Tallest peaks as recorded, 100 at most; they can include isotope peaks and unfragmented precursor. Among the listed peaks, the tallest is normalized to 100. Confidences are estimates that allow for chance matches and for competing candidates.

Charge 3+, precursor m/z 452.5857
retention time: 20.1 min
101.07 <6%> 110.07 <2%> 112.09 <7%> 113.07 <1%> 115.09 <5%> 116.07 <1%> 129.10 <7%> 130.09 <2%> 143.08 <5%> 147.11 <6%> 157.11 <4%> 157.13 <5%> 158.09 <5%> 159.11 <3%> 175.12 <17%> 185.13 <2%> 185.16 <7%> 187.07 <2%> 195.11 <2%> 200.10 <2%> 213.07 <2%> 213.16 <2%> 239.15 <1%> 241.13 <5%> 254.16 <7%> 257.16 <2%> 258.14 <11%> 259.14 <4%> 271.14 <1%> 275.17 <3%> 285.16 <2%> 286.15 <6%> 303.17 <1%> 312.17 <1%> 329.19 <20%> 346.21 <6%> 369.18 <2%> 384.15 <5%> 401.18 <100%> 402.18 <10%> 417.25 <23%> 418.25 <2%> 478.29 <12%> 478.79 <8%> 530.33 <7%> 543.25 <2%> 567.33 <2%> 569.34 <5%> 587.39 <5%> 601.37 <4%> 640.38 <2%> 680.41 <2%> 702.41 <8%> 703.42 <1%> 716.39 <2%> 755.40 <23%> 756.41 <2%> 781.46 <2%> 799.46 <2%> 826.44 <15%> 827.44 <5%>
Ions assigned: 175.12 = y1, 587.39 = y5, 702.41 = y6, 478.29 = y8++, 286.15 = b2, 401.18 = b3, 157.11 = y1-H2O, 158.09 = y1-NH3, 259.14 = y2-NH3, 384.15 = b3-NH3, 254.16 = internal-PR, 680.41 = internal-PRDVVL, 112.09 = imm. R-NH3, 402.18 = b3 isotope, 703.42 = y6 isotope
Call: REDPRDVVLTR (99%)
Matched intensity: 46% | Bonds covered: 5 of 10 | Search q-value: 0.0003 | Neutral mass: 1354.735 Da | Stretches of unproven order: R1-E2, P4-R5, V7-T10
Further peaks fit a co-eluting peptide: LVRAEADAIAAQK, 3+, precursor 452.59. Ions: 147.11 = y1, 213.16 = b2, 275.17 = y2, 346.21 = y3, 417.25 = y4, 530.33 = y5, 569.34 = b5, 601.37 = y6, 640.38 = b6, 716.39 = y7, 755.40 = b7, 826.44 = b8

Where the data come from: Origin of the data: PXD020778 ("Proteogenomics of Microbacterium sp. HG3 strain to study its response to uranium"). Sample source (organism): Microbacterium sp. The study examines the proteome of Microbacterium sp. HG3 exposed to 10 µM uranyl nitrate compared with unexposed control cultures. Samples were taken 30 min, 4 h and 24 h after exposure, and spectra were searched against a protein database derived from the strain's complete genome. The sample: strain: HG3. The proteins were cleaved with trypsin. Which instrument? Q Exactive HF.